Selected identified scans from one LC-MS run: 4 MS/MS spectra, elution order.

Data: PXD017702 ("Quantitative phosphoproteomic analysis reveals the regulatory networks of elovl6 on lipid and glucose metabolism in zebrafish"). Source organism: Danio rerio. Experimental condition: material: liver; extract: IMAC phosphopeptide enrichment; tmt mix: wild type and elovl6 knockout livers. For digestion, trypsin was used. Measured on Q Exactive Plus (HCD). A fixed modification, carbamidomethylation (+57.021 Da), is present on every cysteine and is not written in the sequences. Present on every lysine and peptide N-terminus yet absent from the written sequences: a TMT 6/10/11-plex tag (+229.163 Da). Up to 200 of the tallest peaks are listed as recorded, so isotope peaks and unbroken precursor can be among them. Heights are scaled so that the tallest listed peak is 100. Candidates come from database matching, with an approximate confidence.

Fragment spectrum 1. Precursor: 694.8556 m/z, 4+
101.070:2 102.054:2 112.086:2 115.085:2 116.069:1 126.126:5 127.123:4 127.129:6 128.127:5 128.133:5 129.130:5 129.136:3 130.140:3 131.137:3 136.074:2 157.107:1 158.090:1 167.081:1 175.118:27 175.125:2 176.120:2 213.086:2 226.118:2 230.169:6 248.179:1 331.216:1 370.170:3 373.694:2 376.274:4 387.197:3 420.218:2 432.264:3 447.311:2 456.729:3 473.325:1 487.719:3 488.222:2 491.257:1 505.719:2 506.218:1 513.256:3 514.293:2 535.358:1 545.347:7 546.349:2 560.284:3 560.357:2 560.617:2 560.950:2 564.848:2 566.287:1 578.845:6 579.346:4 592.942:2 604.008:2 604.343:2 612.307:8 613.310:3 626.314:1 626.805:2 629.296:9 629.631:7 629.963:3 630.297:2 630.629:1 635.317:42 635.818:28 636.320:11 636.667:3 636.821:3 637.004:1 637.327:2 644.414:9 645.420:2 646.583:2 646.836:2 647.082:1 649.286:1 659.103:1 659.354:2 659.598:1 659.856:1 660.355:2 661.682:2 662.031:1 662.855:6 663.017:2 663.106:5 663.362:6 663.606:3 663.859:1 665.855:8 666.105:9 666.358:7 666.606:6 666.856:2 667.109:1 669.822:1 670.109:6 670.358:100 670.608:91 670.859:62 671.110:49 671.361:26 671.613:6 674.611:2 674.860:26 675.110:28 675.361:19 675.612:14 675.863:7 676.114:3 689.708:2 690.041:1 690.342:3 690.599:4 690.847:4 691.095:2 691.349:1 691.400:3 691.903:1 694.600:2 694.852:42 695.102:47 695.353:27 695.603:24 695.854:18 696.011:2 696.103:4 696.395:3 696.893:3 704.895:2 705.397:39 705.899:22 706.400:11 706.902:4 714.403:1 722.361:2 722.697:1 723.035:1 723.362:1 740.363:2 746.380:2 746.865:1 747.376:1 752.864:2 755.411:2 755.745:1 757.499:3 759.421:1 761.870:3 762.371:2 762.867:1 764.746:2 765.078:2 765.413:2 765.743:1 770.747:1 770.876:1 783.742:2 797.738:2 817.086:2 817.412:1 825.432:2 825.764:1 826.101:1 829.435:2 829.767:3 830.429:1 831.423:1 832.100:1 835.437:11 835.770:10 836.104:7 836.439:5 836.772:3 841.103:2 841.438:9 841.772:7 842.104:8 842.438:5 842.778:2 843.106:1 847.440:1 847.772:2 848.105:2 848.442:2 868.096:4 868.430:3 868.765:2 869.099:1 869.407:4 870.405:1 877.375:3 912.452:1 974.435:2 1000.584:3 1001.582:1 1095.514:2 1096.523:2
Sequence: TTIVLQDRPSS(+79.97)PFREQPQPDR 98%
Ion assignments:
* 101.07 = imm. Q
* 102.05 = imm. E
* 112.09 = imm. R-NH3
* 126.13 = tag reporter
* 127.12 = tag reporter
* 127.13 = tag reporter
* 128.13 = tag reporter
* 128.13 = tag reporter
* 129.13 = tag reporter
* 129.14 = tag reporter
* 130.14 = tag reporter
* 131.14 = tag reporter
* 157.11 = y(1)-H2O
* 158.09 = y(1)-NH3
* 175.12 = y(1)
* 176.12 = y(1) M+1
* 213.09 = PD internal
* 226.12 = QP internal
* 230.17 = intact tag
* 331.22 = b(1)
* 370.17 = y(3)-NH3
* 387.20 = y(3)
* 432.26 = b(2)
* 513.26 = y(8)++
* 545.35 = b(3)
* 546.35 = b(3) M+1
* 578.85 = b(8)++
* 579.35 = b(8)++ M+1
* 592.94 = y(14)+++
* 612.31 = y(5)
* 613.31 = y(5) M+1
* 626.31 = y(10)-H2O++
* 626.81 = y(10)-NH3++
* 635.32 = y(10)++
* 635.82 = y(10)++ M+1
* 636.32 = y(10)++ M+2
* 636.67 = b(14)+++
* 636.82 = y(10)++ M+3
* 637.00 = b(14)+++ M+1
* 644.41 = b(4)
* 645.42 = b(4) M+1
* 669.82 = y(11)-H3PO4++
* 670.36 = parent-H3PO4++++
* 670.61 = parent-H3PO4++++ M+1
* 670.86 = parent-H3PO4++++ M+2
* 671.11 = parent-H3PO4++++ M+3
* 690.34 = parent-H2O++++
* 690.60 = parent-NH3++++
* 690.85 = parent-NH3++++ M+1
* 691.10 = parent-NH3++++ M+2
* 691.35 = parent-NH3++++ M+3
* 694.85 = parent++++
* 695.10 = parent++++ M+1
* 695.35 = parent++++ M+2
* 695.60 = parent++++ M+3
* 705.40 = b(11)-H3PO4++
* 705.90 = b(11)-H3PO4++ M+1
* 706.40 = b(11)-H3PO4++ M+2
* 706.90 = b(11)-H3PO4++ M+3
* 722.36 = b(16)+++
* 722.70 = b(16)+++ M+1
* 723.04 = b(16)+++ M+2
* 740.36 = y(6)
* 757.50 = b(5)
* 761.87 = y(13)-H3PO4++
* 762.37 = y(13)-H3PO4++ M+1
* 762.87 = y(13)-H3PO4++ M+2
* 868.10 = b(20)+++
* 868.43 = b(20)+++ M+1
* 868.77 = b(20)+++ M+2
* 869.10 = b(20)+++ M+3
* 869.41 = y(7)
* 870.41 = y(7) M+1
* 1000.58 = b(7)
* 1001.58 = b(7) M+1

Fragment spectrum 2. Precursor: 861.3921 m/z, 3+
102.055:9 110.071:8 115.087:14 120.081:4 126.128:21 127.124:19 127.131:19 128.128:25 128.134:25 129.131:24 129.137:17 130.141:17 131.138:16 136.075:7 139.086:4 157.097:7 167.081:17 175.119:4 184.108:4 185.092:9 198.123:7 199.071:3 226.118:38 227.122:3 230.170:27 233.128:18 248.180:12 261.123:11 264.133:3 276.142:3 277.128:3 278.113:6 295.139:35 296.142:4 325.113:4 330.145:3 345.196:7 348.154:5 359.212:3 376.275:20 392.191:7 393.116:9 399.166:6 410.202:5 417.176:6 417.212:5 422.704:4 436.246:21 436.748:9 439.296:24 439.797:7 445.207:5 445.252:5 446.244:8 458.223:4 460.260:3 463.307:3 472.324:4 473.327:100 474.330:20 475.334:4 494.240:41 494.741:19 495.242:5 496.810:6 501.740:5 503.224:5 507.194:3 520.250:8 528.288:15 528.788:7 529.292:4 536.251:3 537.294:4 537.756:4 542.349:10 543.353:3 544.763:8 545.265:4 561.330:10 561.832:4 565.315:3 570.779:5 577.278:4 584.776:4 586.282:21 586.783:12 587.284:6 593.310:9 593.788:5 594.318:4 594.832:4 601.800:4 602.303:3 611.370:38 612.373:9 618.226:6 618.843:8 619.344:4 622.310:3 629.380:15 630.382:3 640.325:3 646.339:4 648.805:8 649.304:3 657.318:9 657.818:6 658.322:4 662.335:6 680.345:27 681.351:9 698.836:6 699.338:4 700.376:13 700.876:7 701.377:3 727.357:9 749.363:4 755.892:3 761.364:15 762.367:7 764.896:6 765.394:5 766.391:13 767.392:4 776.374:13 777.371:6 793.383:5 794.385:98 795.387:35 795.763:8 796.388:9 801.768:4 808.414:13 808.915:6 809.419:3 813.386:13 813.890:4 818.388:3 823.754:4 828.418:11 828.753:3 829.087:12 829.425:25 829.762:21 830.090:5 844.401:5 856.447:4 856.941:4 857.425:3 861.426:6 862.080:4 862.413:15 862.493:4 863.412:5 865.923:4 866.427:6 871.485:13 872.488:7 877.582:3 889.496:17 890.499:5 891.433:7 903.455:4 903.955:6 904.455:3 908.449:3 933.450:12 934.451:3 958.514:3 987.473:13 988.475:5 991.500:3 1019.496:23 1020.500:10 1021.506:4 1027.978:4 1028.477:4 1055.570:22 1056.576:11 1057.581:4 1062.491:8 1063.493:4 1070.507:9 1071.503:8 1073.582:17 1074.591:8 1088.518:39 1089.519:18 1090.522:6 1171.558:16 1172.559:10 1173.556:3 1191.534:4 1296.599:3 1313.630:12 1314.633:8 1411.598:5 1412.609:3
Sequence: DTFSNPQS(+79.97)PQPSPYSS(+79.97)PK 90% / DTFSNPQS(+79.97)PQPSPYS(+79.97)SPK 10%
Positional isomers that this scan does not fully resolve.
Ion assignments (top candidate):
* 120.08 = imm. F
* 126.13 = tag reporter
* 127.12 = tag reporter
* 127.13 = tag reporter
* 128.13 = tag reporter
* 128.13 = tag reporter
* 129.13 = tag reporter
* 129.14 = tag reporter
* 130.14 = tag reporter
* 131.14 = tag reporter
* 136.08 = imm. Y
* 157.10 = PS-CO internal
* 167.08 = PS-H2O internal
* 185.09 = PS internal
* 198.12 = PQ-CO internal
* 226.12 = PQ internal
* 227.12 = PQ internal M+1
* 230.17 = intact tag
* 233.13 = PY-CO internal
* 261.12 = PY internal
* 330.15 = SPY-H2O internal
* 345.20 = b(1)
* 348.15 = SPY internal
* 376.28 = y(1)
* 393.12 = PQS(+79.97) internal
* 410.20 = PQPS internal
* 445.21 = PSPY internal
* 445.25 = y(6)-H3PO4++
* 446.24 = b(2)
* 473.33 = y(2)
* 474.33 = y(2) M+1
* 475.33 = y(2) M+2
* 494.24 = y(6)++
* 494.74 = y(6)++ M+1
* 495.24 = y(6)++ M+2
* 537.29 = y(8)-H3PO4++
* 537.76 = y(7)++
* 542.35 = y(3)-H3PO4
* 543.35 = y(3)-H3PO4 M+1
* 565.32 = a(3)
* 577.28 = y(8)-H2O++
* 586.28 = y(8)++
* 586.78 = y(8)++ M+1
* 587.28 = y(8)++ M+2
* 593.31 = b(3)
* 594.32 = b(3) M+1
* 618.23 = PQS(+79.97)PQ internal
* 622.31 = y(3)-H2O
* 629.38 = y(4)-H3PO4
* 630.38 = y(4)-H3PO4 M+1
* 640.33 = y(3)
* 662.34 = b(4)-H2O
* 680.35 = b(4)
* 681.35 = b(4) M+1
* 698.84 = y(10)++
* 699.34 = y(10)++ M+1
* 727.36 = y(4)
* 766.39 = a(5)
* 767.39 = a(5) M+1
* 776.37 = b(5)-H2O
* 777.37 = b(5)-H2O M+1
* 794.39 = b(5)
* 795.39 = b(5) M+1
* 796.39 = b(5) M+2
* 889.50 = y(6)-H3PO4
* 890.50 = y(6)-H3PO4 M+1
* 891.43 = b(6)
* 987.47 = y(6)
* 988.48 = y(6) M+1
* 991.50 = a(7)
* 1019.50 = b(7)
* 1020.50 = b(7) M+1
* 1021.51 = b(7) M+2
* 1070.51 = y(17)-H3PO4++
* 1073.58 = y(8)-H3PO4
* 1074.59 = y(8)-H3PO4 M+1
* 1088.52 = b(8)-H3PO4
* 1089.52 = b(8)-H3PO4 M+1
* 1090.52 = b(8)-H3PO4 M+2
* 1171.56 = y(8)
* 1172.56 = y(8) M+1
* 1173.56 = y(8) M+2
* 1313.63 = b(10)-H3PO4
* 1314.63 = b(10)-H3PO4 M+1
* 1411.60 = b(10)
* 1412.61 = b(10) M+1

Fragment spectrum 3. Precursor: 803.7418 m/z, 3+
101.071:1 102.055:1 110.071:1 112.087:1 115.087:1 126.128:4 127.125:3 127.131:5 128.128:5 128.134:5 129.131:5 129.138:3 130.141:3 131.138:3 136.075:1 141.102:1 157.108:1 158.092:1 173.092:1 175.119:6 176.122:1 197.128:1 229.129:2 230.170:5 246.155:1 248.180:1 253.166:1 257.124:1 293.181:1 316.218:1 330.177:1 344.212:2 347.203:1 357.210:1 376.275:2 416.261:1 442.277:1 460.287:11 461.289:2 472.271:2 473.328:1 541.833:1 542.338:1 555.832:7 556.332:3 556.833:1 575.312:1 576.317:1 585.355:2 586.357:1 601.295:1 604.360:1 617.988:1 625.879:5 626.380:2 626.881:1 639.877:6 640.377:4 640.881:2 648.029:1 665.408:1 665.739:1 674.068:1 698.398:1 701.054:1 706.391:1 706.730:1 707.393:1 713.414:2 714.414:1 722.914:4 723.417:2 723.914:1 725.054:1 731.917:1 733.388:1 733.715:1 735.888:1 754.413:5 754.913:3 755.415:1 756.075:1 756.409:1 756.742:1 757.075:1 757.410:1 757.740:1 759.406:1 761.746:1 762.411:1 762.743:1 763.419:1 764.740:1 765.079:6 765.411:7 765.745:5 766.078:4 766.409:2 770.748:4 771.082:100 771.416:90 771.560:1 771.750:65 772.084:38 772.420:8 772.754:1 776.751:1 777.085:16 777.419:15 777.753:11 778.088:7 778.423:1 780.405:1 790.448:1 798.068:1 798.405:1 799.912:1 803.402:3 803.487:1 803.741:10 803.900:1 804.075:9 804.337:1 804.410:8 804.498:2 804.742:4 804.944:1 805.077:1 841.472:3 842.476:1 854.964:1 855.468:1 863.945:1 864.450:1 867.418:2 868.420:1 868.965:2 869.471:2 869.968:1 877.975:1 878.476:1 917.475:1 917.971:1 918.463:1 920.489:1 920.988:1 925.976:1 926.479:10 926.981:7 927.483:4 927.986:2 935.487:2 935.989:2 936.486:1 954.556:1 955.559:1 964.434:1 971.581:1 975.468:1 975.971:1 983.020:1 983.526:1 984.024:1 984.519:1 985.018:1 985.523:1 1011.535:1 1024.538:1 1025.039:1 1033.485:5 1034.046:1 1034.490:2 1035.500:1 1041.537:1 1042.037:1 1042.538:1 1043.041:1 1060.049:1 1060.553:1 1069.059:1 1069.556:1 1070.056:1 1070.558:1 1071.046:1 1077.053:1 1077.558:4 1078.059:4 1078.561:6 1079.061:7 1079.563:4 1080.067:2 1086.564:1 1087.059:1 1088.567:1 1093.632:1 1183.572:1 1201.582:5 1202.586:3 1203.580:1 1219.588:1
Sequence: NQLQQIRPAPS(+79.97)YEDLTAR 99%
Ion assignments:
* 101.07 = imm. Q
* 102.06 = imm. E
* 112.09 = imm. R-NH3
* 126.13 = tag reporter
* 127.13 = tag reporter
* 127.13 = tag reporter
* 128.13 = tag reporter
* 128.13 = tag reporter
* 129.13 = tag reporter
* 129.14 = tag reporter
* 130.14 = tag reporter
* 131.14 = tag reporter
* 136.08 = imm. Y
* 157.11 = y(1)-H2O
* 158.09 = y(1)-NH3
* 173.09 = TA internal
* 175.12 = y(1)
* 176.12 = y(1) M+1
* 229.13 = y(2)-NH3
* 230.17 = intact tag
* 246.16 = y(2)
* 257.12 = QQ internal
* 316.22 = a(1)
* 330.18 = y(3)-NH3
* 344.21 = b(1)
* 347.20 = y(3)
* 442.28 = y(4)-H2O
* 460.29 = y(4)
* 461.29 = y(4) M+1
* 472.27 = b(2)
* 555.83 = b(7)++
* 556.33 = b(7)++ M+1
* 556.83 = b(7)++ M+2
* 575.31 = y(5)
* 576.32 = y(5) M+1
* 585.36 = b(3)
* 586.36 = b(3) M+1
* 601.30 = y(11)-H3PO4++
* 604.36 = b(8)++
* 639.88 = b(9)++
* 640.38 = b(9)++ M+1
* 640.88 = b(9)++ M+2
* 713.41 = b(4)
* 714.41 = b(4) M+1
* 722.91 = b(11)-H3PO4++
* 723.42 = b(11)-H3PO4++ M+1
* 723.91 = b(11)-H3PO4++ M+2
* 735.89 = y(13)-H3PO4++
* 771.08 = parent-H3PO4+++
* 771.42 = parent-H3PO4+++ M+1
* 771.75 = parent-H3PO4+++ M+2
* 772.08 = parent-H3PO4+++ M+3
* 798.07 = parent-NH3+++
* 798.41 = parent-NH3+++ M+1
* 799.91 = y(14)-H3PO4++
* 803.74 = parent+++
* 804.08 = parent+++ M+1
* 804.41 = parent+++ M+2
* 804.74 = parent+++ M+3
* 841.47 = b(5)
* 842.48 = b(5) M+1
* 863.95 = y(15)-H3PO4++
* 864.45 = y(15)-H3PO4++ M+1
* 867.42 = y(7)
* 868.42 = y(7) M+1
* 868.97 = b(13)-H3PO4++
* 869.47 = b(13)-H3PO4++ M+1
* 869.97 = b(13)-H3PO4++ M+2
* 920.49 = y(16)-H3PO4++
* 920.99 = y(16)-H3PO4++ M+1
* 926.48 = b(14)-H3PO4++
* 926.98 = b(14)-H3PO4++ M+1
* 927.48 = b(14)-H3PO4++ M+2
* 927.99 = b(14)-H3PO4++ M+3
* 954.56 = b(6)
* 955.56 = b(6) M+1
* 975.47 = b(14)++
* 975.97 = b(14)++ M+1
* 983.02 = b(15)-H3PO4++
* 983.53 = b(15)-H3PO4++ M+1
* 984.02 = b(15)-H3PO4++ M+2
* 984.52 = y(17)-H3PO4++
* 985.02 = y(17)-H3PO4++ M+1
* 985.52 = y(17)-H3PO4++ M+2
* 1033.49 = y(9)-H3PO4
* 1034.49 = y(9)-H3PO4 M+1
* 1035.50 = y(9)-H3PO4 M+2
* 1069.06 = b(17)-H3PO4++
* 1069.56 = b(17)-H3PO4++ M+1
* 1070.06 = b(17)-H3PO4++ M+2
* 1070.56 = b(17)-H3PO4++ M+3
* 1093.63 = b(7)-NH3
* 1201.58 = y(11)-H3PO4
* 1202.59 = y(11)-H3PO4 M+1
* 1203.58 = y(11)-H3PO4 M+2

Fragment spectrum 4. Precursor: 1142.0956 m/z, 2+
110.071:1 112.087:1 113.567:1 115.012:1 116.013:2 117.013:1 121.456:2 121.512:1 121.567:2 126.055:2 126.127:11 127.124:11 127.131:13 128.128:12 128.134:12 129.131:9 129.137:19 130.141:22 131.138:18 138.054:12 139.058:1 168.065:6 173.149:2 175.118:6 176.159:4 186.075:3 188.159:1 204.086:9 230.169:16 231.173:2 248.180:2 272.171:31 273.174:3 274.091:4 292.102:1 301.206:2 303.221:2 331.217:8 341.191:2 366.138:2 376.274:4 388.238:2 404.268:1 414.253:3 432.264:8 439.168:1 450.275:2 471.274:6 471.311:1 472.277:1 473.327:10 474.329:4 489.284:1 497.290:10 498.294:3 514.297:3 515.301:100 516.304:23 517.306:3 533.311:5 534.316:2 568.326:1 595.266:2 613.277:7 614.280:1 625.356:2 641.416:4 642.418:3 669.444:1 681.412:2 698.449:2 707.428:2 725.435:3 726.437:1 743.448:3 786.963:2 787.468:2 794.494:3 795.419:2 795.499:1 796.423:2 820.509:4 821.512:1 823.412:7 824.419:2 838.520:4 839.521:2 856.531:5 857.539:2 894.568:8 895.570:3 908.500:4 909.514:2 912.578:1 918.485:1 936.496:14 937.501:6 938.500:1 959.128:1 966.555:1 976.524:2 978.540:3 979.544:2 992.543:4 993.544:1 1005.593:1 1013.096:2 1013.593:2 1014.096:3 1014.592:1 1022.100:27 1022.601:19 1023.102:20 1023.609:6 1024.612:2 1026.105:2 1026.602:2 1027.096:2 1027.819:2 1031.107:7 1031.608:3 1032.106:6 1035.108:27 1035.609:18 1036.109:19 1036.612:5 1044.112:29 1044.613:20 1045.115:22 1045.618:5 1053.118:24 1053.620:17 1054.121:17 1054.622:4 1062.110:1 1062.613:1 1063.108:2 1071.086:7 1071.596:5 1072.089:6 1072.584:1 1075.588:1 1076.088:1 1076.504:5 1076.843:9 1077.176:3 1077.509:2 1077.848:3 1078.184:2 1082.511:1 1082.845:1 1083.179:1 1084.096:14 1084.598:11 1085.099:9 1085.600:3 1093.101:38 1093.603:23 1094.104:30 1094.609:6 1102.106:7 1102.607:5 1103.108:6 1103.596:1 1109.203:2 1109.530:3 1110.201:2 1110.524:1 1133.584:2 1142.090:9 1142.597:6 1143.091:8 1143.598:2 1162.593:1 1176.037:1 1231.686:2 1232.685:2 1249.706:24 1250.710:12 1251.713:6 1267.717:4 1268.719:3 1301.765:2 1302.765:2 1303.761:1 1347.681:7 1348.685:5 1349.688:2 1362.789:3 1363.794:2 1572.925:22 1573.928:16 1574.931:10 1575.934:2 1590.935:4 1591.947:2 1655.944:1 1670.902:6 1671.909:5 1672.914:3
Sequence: TTT(+79.97)PIIPEEPVKS(+79.97)PR 99%
Ion assignments:
* 112.09 = imm. R-NH3
* 126.13 = tag reporter
* 127.12 = tag reporter
* 127.13 = tag reporter
* 128.13 = tag reporter
* 128.13 = tag reporter
* 129.13 = tag reporter
* 129.14 = tag reporter
* 130.14 = tag reporter
* 131.14 = tag reporter
* 175.12 = y(1)
* 230.17 = intact tag
* 231.17 = intact tag M+1
* 272.17 = y(2)
* 273.17 = y(2) M+1
* 303.22 = a(1)
* 331.22 = b(1)
* 341.19 = y(3)-H3PO4
* 404.27 = a(2)
* 414.25 = b(2)-H2O
* 432.26 = b(2)
* 439.17 = y(3)
* 515.30 = b(3)-H3PO4
* 516.30 = b(3)-H3PO4 M+1
* 517.31 = b(3)-H3PO4 M+2
* 595.27 = b(3)-H2O
* 613.28 = b(3)
* 614.28 = b(3) M+1
* 625.36 = y(9)-H3PO4++
* 698.45 = y(4)-H3PO4
* 725.44 = b(5)-H3PO4
* 726.44 = b(5)-H3PO4 M+1
* 786.96 = y(12)-H3PO4++
* 787.47 = y(12)-H3PO4++ M+1
* 795.42 = a(5)
* 796.42 = a(5) M+1
* 823.41 = b(5)
* 824.42 = b(5) M+1
* 838.52 = b(6)-H3PO4
* 839.52 = b(6)-H3PO4 M+1
* 894.57 = y(6)-H3PO4
* 895.57 = y(6)-H3PO4 M+1
* 908.50 = a(6)
* 918.49 = b(6)-H2O
* 936.50 = b(6)
* 937.50 = b(6) M+1
* 938.50 = b(6) M+2
* 992.54 = y(6)
* 993.54 = y(6) M+1
* 1093.10 = parent-H3PO4++
* 1093.60 = parent-H3PO4++ M+1
* 1094.10 = parent-H3PO4++ M+2
* 1094.61 = parent-H3PO4++ M+3
* 1133.58 = parent-NH3++
* 1142.09 = parent++
* 1142.60 = parent++ M+1
* 1143.09 = parent++ M+2
* 1143.60 = parent++ M+3
* 1162.59 = b(8)
* 1249.71 = y(9)-H3PO4
* 1250.71 = y(9)-H3PO4 M+1
* 1251.71 = y(9)-H3PO4 M+2
* 1347.68 = y(9)
* 1348.69 = y(9) M+1
* 1349.69 = y(9) M+2
* 1362.79 = y(10)-H3PO4
* 1363.79 = y(10)-H3PO4 M+1
* 1572.93 = y(12)-H3PO4
* 1573.93 = y(12)-H3PO4 M+1
* 1574.93 = y(12)-H3PO4 M+2
* 1575.93 = y(12)-H3PO4 M+3
* 1670.90 = y(12)
* 1671.91 = y(12) M+1
* 1672.91 = y(12) M+2